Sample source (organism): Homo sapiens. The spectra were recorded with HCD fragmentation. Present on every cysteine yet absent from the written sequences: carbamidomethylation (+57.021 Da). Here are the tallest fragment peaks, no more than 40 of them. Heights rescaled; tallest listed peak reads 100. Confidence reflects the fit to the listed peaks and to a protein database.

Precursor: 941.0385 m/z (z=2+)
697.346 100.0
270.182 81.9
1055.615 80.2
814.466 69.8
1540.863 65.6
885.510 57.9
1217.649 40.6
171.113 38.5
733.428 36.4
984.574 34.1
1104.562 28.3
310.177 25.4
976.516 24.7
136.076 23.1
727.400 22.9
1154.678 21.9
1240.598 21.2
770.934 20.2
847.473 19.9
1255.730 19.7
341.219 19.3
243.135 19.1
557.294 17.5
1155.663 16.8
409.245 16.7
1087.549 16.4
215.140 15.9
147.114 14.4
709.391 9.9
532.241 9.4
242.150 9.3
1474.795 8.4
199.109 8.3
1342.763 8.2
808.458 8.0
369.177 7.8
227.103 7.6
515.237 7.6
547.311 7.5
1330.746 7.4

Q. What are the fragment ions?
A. 147.114 y1, 547.311 y5, 814.466 y8, 885.510 y9, 984.574 y10, 1055.615 y11, 1154.678 y12, 1255.730 y13, 1342.763 y14, 1540.863 y16, 770.934 y16++, 171.113 b2, 270.182 b3, 341.219 b4, 727.400 b8, 847.473 y18-NH3++, 709.391 b8-H2O, 808.458 b9-H2O, 199.109 internal-PT, 215.140 internal-LE-CO, 242.150 internal-AVA, 243.135 internal-LE, 557.294 internal-PTSTVA

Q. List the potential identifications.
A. AVVAPTSTVAVAPVASALEK, near certain, 99%

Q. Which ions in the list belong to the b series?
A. b2, b3, b4 and b8.

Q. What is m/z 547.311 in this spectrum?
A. What appears at m/z 547.311 is y5, namely the last 5 residues (SALEK), charge 1+.